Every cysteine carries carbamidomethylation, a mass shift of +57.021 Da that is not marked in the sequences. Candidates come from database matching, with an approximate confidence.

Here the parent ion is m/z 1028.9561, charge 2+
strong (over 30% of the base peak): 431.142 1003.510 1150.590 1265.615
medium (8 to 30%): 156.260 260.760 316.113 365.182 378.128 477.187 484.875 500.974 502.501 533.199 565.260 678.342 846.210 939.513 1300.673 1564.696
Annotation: [(365.18, "y3 +M(+15.99)AK"), (565.26, "y5 +AE"), (678.34, "y6 +I"), (1003.51, "y9 +PVE"), (1150.59, "y10 +F"), (1265.62, "y11 +D"), (316.11, "b3 +AED"), (431.14, "b4 +D"), (939.51, "y9-CH4SO"), (1300.67, "y12-CH4SO"), (378.13, "DDF internal")]
Top hit: AEDDFDVDFPVEIAEM(+15.99)AK
Reliability: good, 90%
PTMs: oxidation on M16 | Chemical formula: C90H133N19O34S | Monoisotopic mass: 2055.8983 Da | Mass error: -0.3 ppm | Intensity explained: 75% | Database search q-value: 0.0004

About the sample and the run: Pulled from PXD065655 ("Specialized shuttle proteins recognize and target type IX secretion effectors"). Material from Flavobacterium johnsoniae was analysed. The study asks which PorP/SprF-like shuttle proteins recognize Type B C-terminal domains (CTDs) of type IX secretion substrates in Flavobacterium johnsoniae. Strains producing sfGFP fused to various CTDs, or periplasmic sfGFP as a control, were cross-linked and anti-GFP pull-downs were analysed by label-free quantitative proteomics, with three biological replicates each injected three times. Cleavage enzyme: trypsin. The mass spectrometer was Q Exactive Plus. Charge deconvolution was applied to those fragments whose charge was readable.